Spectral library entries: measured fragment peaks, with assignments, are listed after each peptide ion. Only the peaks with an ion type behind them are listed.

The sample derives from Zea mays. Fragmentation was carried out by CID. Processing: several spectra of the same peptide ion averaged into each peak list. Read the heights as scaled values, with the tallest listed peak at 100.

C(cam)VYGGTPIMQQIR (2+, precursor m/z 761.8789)
232.108:28 <a2>
260.103:26 <b2>
423.163:19 <b3>
443.246:15 <y7²⁺>
544.307:15 <y4>
610.259:10 <a6>
620.251:20 <b6-H2O>
632.333:16 <y11²⁺>
638.254:12 <b6>
675.348:22 <y5>
752.869:25 <prec-H2O²⁺>
753.357:61 <prec-NH3²⁺>
848.388:13 <b8>
849.391:14 <b8 M+1>
885.489:100 <y7>
979.426:9 <b9>
986.539:33 <y8>
987.530:8 <y8 M+1>
1100.578:36 <y10>
1263.647:37 <y11>
Est. probability: 99%

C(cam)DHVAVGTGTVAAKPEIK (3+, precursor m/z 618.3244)
413.117:32 <b3>
486.283:26 <y4>
490.712:23 <b10-H2O²⁺>
565.200:23 <b5-H2O>
612.634:34 <prec-NH3³⁺>
614.372:30 <y5>
662.373:25 <y14-H2O²⁺>
671.373:28 <y14²⁺>
682.289:65 <b6>
685.413:100 <y6>
732.847:23 <b15²⁺>
739.310:44 <b7>
756.453:84 <y7>
797.375:38 <b16²⁺>
822.333:35 <b8-H2O>
823.325:23 <b8-H2O M+1>
897.384:67 <b9>
Est. probability: 99%

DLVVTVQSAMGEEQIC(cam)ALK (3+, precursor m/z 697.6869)
328.181:51 <b3>
427.249:25 <b4>
491.256:64 <y4>
510.284:42 <b5-H2O>
528.293:25 <b5>
589.772:22 <y10²⁺>
604.340:53 <y5>
609.351:42 <b6-H2O>
723.826:20 <y13-H2O²⁺>
732.397:49 <y6>
755.418:22 <b7>
824.435:25 <b8-H2O>
861.439:62 <y7>
895.474:21 <b9-H2O>
990.478:28 <y8>
1047.500:100 <y9>
1178.538:36 <y10>
1249.580:19 <y11>
1336.597:16 <y12>
1337.614:18 <y12 M+1>
Est. probability: 99%

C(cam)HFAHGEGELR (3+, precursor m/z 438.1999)
288.200:9 <y2>
298.090:20 <b2>
399.194:12 <y7²⁺>
417.243:19 <y3>
445.160:28 <b3>
474.264:29 <y4>
516.201:17 <b4>
603.304:10 <y5>
660.322:100 <y6>
797.375:11 <y7>
868.414:12 <y8>
Est. probability: 99%

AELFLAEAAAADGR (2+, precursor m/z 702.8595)
201.083:6 <b2>
232.138:6 <y2>
314.165:25 <b3>
332.188:3 <int. FLA>
347.162:3 <y3>
374.240:3 <int. LFL>
385.201:3 <int. LAEA>
390.196:3 <int. ELF>
418.198:8 <y4>
433.237:13 <a4>
445.271:5 <int. LFLA>
461.232:23 <b4>
489.234:16 <y5>
560.270:25 <y6>
617.359:4 <a6>
631.306:45 <y7>
645.351:9 <b6>
658.328:13 <y13-H2O²⁺>
742.337:4 <y8-H2O>
746.397:3 <a7>
760.347:64 <y8>
774.393:6 <b7>
813.376:3 <y9-H2O>
831.384:100 <y9>
845.433:7 <b8>
944.468:55 <y10>
1091.535:25 <y11>
1204.621:5 <y12>
Est. probability: 99%